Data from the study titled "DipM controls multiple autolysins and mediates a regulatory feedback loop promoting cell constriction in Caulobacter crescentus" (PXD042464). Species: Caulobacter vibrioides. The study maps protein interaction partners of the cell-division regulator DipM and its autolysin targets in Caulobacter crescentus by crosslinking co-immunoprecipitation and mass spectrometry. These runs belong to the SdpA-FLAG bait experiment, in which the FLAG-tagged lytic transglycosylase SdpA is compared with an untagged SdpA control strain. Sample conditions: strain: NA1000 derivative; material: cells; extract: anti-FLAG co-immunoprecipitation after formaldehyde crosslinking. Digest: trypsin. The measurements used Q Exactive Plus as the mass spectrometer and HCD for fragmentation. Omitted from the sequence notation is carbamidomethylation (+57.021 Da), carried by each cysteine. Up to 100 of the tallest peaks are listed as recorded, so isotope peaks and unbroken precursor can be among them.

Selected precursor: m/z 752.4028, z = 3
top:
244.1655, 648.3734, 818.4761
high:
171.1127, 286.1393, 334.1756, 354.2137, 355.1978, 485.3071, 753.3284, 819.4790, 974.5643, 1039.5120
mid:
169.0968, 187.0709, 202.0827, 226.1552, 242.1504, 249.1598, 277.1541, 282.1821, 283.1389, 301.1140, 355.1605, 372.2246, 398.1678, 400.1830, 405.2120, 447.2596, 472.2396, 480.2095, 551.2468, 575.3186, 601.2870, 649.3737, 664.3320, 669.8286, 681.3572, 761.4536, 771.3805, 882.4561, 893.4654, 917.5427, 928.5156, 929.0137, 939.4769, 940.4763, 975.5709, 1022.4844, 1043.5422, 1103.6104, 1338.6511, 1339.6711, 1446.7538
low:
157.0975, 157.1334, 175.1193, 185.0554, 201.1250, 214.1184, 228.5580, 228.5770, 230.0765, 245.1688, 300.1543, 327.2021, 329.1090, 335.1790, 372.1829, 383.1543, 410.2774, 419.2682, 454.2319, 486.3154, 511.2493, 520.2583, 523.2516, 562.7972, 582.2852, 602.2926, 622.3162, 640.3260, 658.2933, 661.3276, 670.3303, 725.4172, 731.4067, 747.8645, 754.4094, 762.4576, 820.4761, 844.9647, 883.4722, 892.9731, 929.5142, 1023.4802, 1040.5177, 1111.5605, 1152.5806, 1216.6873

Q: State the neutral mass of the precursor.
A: 2254.187 Da; that is (m/z − 1.00728) times 3.

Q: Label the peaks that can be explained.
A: 244.17: y2 +PK, 372.22: y3 +Q, 485.31: y4 +I, 648.37: y5 +Y, 761.45: y6 +L, 818.48: y7 +G, 917.54: y8 +V, 974.56: y9 +G, 1103.61: y10 +E, 1216.69: y11 +L, 1446.75: y13 +DD, 928.52: y17²⁺, 171.11: b2 +VA, 286.14: b3 +D, 400.18: b4 +N, 681.36: b7 +PAL, 1039.51: b10 +KDD, 520.26: b10²⁺, 1152.58: b11 +L, 1338.65: b13 +EG, 669.83: b13²⁺, 226.16: y2-H2O, 354.21: y3-H2O, 355.20: y3-NH3, 383.15: b4-NH3, 480.21: b5-NH3, 551.25: b6-NH3, 664.33: b7-NH3, 454.23: b9-NH3²⁺, 1022.48: b10-NH3, 511.25: b10-H2O²⁺, 157.10: int(GV), 169.10: int(PA), 187.07: int(AD), 202.08: int(DN-CO), 214.12: int(GVG), 230.08: int(DN), 242.15: int(IQ), 249.16: int(LY-CO), 277.15: int(LY), 282.18: int(PAL), 283.14: int(NPA), 300.15: int(LEG), 301.11: int(ADN), 327.20: int(GVGL), 334.18: int(GLY), 398.17: int(ADNP), 405.21: int(YIQ), 410.28: int(PALK), 447.26: int(GLYI), 472.24: int(LKDD), 640.33: int(PALKDD), 245.17: y2 isotope, 335.18: int(GLY) isotope, 649.37: y5 isotope, 670.33: b13²⁺ isotope, 762.46: y6 isotope, 819.48: y7 isotope, 820.48: y7 2nd isotope, 929.01: y17²⁺ isotope, 929.51: y17²⁺ 2nd isotope, 975.57: y9 isotope, 1023.48: b10-NH3 isotope, 1040.52: b10 isotope

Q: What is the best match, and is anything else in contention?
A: VADNPALKDDLEGVGLYIQPK
Reliability: confident, 99%
Next best: none close

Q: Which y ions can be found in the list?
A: y2, y3, y4, y5, y6, y7, y8, y9, y10, y11, y13 and y17.

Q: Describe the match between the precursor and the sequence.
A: Taking 752.4021 as the calculated m/z, the error equals +0.9 ppm.

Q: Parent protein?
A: Myo-inositol-hexaphosphate 3-phosphohydrolase (CCNA_01353, A0A0H3C7P7), residues 559 to 579.